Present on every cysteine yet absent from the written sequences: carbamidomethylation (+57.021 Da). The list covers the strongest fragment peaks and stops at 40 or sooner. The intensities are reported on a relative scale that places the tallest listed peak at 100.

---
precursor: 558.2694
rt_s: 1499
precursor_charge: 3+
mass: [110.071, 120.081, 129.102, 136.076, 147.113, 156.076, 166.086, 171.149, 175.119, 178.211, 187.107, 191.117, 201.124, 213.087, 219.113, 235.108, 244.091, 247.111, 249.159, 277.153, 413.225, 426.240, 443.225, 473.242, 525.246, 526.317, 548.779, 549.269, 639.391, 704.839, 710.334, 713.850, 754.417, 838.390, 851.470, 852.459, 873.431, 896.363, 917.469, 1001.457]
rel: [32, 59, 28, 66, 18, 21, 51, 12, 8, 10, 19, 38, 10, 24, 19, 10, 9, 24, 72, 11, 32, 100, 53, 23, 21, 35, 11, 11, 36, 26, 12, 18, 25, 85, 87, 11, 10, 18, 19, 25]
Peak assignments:
- y7++, 426.240
- y7+, 851.470
- y5+, 639.391
- y4+, 526.317
- imm H, 110.071
- y3+, 413.225
- y13-H2O++, 704.839
- y6+, 754.417
- b2+, 247.111
- y1+, 156.076
- y14+++, 525.246
- a2+, 219.113
- y13++, 713.850
- y7+ M+1, 852.459
Best match: VM(ox)ENSSGTPDILTRH (confidence 0.99)
Mods: oxidation on M2; Calculated monoisotopic mass: 1671.7886 Da; Mass error: -1.4 ppm; Cleavages seen: 8 of 14; Observed mass: 1671.786 Da; Specificity: one end was not made by the enzyme; Order taken from the database: E3-T8, T13-R14

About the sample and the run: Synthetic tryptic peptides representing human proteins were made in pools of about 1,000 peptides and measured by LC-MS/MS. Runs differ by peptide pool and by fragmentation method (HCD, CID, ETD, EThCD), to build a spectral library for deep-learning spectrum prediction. Recorded for this sample: run type: standard; material: synthetic tryptic peptide pool. Instrument: Orbitrap Fusion ETD (fragmentation by HCD). Source: synthetic peptides.